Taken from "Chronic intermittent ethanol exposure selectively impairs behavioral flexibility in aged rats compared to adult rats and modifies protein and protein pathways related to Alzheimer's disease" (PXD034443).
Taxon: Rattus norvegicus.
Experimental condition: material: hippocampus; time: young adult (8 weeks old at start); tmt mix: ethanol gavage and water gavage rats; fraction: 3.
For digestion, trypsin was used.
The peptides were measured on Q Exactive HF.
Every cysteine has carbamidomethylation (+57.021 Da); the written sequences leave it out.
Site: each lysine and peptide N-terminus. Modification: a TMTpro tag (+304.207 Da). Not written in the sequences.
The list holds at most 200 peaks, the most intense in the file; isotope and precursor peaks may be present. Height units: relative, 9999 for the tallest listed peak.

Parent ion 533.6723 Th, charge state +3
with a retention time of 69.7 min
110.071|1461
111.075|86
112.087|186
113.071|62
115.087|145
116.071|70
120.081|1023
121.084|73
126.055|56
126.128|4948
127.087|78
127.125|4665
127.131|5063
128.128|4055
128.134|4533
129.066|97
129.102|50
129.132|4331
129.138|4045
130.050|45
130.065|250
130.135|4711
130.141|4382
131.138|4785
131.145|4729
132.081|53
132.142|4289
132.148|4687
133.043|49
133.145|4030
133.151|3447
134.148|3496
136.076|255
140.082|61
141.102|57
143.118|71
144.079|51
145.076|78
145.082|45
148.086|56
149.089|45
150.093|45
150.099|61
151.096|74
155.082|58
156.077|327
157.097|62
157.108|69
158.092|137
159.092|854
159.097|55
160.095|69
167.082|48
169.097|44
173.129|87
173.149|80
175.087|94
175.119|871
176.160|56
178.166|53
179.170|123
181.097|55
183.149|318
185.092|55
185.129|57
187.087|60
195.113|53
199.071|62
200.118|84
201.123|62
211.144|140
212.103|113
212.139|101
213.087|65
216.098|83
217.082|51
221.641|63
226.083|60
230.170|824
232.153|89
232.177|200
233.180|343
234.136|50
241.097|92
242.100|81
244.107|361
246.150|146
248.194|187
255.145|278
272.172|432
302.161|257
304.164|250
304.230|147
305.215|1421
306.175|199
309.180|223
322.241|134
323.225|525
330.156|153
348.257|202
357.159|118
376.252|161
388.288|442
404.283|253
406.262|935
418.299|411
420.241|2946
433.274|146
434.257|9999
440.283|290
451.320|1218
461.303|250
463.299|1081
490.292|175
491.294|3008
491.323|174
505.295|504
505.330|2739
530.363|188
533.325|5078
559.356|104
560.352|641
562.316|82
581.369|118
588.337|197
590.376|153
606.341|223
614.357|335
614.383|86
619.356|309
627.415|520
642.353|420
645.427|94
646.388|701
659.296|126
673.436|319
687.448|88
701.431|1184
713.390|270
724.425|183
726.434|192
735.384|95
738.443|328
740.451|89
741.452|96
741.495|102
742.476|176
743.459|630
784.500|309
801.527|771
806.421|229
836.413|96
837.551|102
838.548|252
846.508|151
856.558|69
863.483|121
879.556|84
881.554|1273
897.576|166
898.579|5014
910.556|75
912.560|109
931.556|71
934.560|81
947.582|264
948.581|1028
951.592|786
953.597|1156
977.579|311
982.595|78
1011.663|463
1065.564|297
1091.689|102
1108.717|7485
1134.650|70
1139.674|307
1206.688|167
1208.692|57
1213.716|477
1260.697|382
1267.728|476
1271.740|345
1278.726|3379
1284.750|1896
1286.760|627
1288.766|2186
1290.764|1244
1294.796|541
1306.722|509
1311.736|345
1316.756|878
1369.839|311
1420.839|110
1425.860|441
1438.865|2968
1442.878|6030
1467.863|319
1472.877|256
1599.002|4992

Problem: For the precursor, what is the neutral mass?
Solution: With 1.00728 as the proton mass, (m/z − 1.00728) × 3 = 1597.995 Da.

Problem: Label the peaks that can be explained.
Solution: y1 +R at 175.119 | y2 +P at 272.172 | y4 +PK at 801.527 | y5 +P at 898.579 | y6 +L at 1011.663 | y7 +P at 1108.717 | b1 +W at 491.294 | b3 +PL at 701.431 | y1-18 at 157.108 | y1-17 at 158.092 | y2-17 at 255.145 | y3-17 at 687.448 | y4-17 at 784.500 | y5-17 at 881.554 | y7-17 at 1091.689 | a1 at 463.299 | a2 at 560.352 | a3 at 673.436 | prec at 1599.002 | int PPK at 627.415 | int PLPPK at 837.551 | imm(R-17) at 112.087 | imm(W) at 159.092 | whole tag at 305.215 | reporter at 126.128 | reporter at 127.125 | reporter at 127.131 | reporter at 128.128 | reporter at 128.134 | reporter at 129.132 | reporter at 129.138 | reporter at 130.135 | reporter at 130.141 | reporter at 131.138 | reporter at 131.145 | reporter at 132.142 | reporter at 132.148 | reporter at 133.145 | reporter at 133.151 | reporter at 134.148 | imm(W) 13C at 160.095

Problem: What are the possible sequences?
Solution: WPLPPKPR, 99%

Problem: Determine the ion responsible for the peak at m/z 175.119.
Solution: mz=175.119; ion=y1; description=the last residue (R), charge 1+

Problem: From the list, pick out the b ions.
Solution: b1 and b3.

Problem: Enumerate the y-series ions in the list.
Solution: y1, y2, y4, y5, y6 and y7.